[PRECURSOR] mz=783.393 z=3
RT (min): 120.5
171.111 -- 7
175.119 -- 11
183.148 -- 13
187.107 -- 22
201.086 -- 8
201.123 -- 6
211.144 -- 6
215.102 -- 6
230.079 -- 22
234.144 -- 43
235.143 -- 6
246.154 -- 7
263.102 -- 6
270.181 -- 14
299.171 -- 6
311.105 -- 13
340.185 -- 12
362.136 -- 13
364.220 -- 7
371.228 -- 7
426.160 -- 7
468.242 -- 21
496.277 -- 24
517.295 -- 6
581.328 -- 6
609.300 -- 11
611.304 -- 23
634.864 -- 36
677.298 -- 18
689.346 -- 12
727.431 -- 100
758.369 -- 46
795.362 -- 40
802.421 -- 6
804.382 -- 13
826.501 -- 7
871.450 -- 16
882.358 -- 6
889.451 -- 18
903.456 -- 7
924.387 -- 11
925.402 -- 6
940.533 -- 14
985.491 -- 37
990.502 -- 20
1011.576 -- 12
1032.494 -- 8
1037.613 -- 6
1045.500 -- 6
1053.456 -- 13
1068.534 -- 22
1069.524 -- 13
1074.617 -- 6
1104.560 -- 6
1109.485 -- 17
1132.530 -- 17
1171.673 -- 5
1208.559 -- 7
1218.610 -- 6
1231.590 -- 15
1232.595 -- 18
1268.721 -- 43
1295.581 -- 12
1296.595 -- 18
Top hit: DVM[Oxidation]EYLRGEVEANVPLEQIK (probable, 90%)
Mods: oxidation on M3 | Formula: C102H166N26O35S | Bond coverage: 9 of 19 | Source protein: Uncharacterized protein (MEDL_44319, A0A8S3TJ10) | Position in protein: 332-351 | Measured neutral mass: 2347.157 Da | Order not fixed by the main ion series: D1-V2, E4-E9, P15-L16, E17-K20
Peak assignments: 727.431 -> y6+ | 187.107 -> a2+ | 468.242 -> int(PLEQ) | 1109.485 -> b9+ | 940.533 -> y8+ | 362.136 -> b3+ | 1011.576 -> y9+ | 340.185 -> int(PLE) | 826.501 -> y7+ | 1208.559 -> b10+ | 371.228 -> y3-NH3+ | 364.220 -> y6++ | 581.328 -> int(PLEQI) | 215.102 -> b2+ | 517.295 -> y4+

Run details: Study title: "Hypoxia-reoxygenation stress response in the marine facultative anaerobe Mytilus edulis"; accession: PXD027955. The sample originates from Mytilus edulis. Conditions of this sample: material: digestive gland mitochondria; extract: phosphoprotein enrichment; treatment: normoxic control. Enzyme: trypsin. Instrument for these spectra: Q Exactive.